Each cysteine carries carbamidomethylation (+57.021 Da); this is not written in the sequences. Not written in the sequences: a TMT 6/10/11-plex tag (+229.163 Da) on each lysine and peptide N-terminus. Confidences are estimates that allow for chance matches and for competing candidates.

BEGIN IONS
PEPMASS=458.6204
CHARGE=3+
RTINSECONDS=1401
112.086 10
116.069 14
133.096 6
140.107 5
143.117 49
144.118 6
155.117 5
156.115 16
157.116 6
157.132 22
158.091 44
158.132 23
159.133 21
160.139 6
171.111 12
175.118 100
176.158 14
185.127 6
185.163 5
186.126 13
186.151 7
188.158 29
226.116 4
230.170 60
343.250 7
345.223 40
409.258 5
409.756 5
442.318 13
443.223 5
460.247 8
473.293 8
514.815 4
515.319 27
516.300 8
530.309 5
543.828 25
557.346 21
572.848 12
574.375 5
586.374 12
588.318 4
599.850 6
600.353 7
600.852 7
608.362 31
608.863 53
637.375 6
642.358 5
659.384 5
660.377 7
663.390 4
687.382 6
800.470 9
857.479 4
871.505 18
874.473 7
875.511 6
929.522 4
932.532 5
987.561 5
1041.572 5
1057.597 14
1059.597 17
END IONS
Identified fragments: 175.118 y1 | 345.223 y3 | 460.247 y4 | 409.258 y5^2 | 932.532 y6 | 516.300 y7^2 | 343.250 b1 | 442.318 b2 | 557.346 b3 | 515.319 b5^2 | 543.828 b6^2 | 158.091 y1-NH3 | 443.223 y4-NH3 | 800.470 y5-NH3 | 530.309 int. KDG | 588.318 int. DKD | 687.382 int. VDKD | 112.086 imm(R-NH3) | 230.170 intact tag | 409.756 y5^2 isotope
Assignment: IVDKDGIR
ID confidence: near certain
Molecular formula: C55[13C]8H110N14[15N]2O17; Theoretical neutral mass: 1372.8444 Da; Error: -3.7 ppm; Explained intensity: 44%; Backbone bonds with an ion: 7 of 7; Protein: Proteasome subunit beta (HaLaN_12409, A0A699Z1Z8); Residues the ladder does not order: none

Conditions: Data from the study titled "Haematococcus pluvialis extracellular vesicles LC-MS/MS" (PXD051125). EVs isolated from culture medium; proteins extracted with an exosome protein kit, reduced with DTT, alkylated with iodoacetamide, trypsin digested, C18 desalted, TMT labelled, HPLC fractionated, LC-MS/MS, MaxQuant. Recorded for this sample: organism: Haematococcus pluvialis; material: extracellular vesicles from culture medium; treatment: high light (350 µmol/m2/s) and sodium acetate (45 mM) stress; extract: exosome protein extraction kit, tryptic peptides; method: TMT labelling, HPLC fractionation, LC-MS/MS. The protease used was trypsin.